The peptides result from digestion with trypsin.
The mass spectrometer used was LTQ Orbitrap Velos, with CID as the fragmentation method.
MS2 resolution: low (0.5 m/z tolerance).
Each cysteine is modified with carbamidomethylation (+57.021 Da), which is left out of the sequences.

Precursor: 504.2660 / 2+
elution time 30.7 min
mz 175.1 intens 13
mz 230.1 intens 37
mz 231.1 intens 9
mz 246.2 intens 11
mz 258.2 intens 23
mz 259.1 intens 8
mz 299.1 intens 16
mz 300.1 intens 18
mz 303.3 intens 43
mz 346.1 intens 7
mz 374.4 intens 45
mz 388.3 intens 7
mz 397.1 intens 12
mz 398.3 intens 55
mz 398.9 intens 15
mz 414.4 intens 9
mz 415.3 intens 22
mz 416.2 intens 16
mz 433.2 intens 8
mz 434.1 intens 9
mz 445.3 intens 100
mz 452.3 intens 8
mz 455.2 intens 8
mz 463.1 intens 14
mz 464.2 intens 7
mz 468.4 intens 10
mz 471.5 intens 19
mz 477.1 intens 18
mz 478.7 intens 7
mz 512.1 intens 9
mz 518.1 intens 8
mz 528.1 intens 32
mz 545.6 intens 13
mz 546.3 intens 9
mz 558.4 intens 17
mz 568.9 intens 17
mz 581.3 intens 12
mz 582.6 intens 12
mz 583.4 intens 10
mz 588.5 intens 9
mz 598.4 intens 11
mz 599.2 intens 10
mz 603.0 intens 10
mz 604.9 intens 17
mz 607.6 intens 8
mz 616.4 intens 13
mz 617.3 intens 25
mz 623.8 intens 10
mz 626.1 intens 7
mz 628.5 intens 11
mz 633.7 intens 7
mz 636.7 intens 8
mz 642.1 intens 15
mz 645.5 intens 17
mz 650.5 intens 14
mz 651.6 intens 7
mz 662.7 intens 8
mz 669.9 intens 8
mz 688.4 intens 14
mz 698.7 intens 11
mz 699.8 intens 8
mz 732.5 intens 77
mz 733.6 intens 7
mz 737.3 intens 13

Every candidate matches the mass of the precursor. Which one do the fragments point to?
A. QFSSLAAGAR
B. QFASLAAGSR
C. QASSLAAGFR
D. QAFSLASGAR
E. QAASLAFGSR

The answer is A. How many b and y ions match? 8 for A, 4 for B, 3 for C, 5 for D and 4 for E.

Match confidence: secure
Fragment matches:
175.1 → y1
246.2 → y2
303.3 → y3
374.4 → y4
445.3 → y5
558.4 → y6
645.5 → y7
732.5 → y8
258.2 → b2-18
346.1 → b3-17
433.2 → b4-17
546.3 → b5-17
616.4 → b6-18
688.4 → b7-17
733.6 → y8+i